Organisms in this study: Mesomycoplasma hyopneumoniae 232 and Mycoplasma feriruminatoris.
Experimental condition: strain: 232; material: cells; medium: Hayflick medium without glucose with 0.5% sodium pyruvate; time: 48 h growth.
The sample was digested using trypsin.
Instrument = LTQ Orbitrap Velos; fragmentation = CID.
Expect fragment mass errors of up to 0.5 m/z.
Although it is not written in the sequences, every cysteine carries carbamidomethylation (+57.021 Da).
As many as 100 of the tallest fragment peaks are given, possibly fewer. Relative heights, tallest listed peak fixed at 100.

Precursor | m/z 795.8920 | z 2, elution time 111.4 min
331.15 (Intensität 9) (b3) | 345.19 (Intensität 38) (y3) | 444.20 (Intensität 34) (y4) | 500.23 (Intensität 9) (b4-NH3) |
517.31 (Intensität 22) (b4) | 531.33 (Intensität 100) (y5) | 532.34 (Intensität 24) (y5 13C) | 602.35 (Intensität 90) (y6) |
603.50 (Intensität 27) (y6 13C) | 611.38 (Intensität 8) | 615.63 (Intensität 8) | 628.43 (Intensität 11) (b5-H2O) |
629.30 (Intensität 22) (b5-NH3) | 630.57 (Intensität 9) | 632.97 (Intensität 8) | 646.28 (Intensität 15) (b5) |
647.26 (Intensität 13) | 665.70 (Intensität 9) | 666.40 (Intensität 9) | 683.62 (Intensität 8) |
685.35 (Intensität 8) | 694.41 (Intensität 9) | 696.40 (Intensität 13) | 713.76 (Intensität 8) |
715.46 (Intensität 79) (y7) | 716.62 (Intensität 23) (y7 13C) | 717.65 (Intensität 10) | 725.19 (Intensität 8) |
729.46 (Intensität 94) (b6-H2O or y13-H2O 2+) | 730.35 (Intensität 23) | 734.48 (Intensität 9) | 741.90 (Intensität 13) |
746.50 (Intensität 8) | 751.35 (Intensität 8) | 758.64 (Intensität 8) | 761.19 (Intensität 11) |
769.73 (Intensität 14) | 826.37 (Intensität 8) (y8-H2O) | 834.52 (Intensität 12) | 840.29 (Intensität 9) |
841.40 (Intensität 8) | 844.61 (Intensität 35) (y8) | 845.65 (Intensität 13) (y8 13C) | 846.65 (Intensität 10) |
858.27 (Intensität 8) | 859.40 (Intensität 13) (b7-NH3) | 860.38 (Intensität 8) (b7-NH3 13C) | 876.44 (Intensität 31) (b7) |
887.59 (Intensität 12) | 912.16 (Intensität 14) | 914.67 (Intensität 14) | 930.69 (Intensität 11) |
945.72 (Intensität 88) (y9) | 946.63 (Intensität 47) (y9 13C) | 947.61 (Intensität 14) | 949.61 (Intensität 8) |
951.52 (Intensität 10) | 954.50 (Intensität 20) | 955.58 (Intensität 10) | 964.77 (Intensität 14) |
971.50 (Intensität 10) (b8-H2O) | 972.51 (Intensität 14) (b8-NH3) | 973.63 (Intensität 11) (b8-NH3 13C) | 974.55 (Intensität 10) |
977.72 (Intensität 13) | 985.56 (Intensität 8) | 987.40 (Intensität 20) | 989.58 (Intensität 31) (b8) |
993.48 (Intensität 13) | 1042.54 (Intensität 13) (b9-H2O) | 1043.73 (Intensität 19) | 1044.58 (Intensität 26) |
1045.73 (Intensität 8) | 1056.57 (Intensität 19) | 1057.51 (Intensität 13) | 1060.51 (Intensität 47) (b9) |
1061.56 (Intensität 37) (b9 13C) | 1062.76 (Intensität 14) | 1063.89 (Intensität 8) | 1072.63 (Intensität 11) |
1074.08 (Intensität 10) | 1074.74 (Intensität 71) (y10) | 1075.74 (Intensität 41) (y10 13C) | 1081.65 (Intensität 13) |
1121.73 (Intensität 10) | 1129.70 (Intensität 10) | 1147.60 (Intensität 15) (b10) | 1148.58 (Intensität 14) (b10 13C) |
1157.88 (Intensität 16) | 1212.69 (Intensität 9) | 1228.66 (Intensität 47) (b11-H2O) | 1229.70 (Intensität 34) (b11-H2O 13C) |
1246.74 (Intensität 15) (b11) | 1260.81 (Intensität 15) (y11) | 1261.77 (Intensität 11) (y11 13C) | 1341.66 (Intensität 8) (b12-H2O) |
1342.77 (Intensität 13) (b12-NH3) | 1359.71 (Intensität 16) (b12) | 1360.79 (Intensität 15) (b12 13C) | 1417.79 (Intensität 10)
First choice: DTNWETELASVLGR - 99%
Calculated mass: 1589.7686 Da; Precursor error: +0.6 ppm; Intensity explained: 67%; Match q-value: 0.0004; Observed mass: 1589.769 Da; Order not shown by the fragments: D1-N3, G13-R14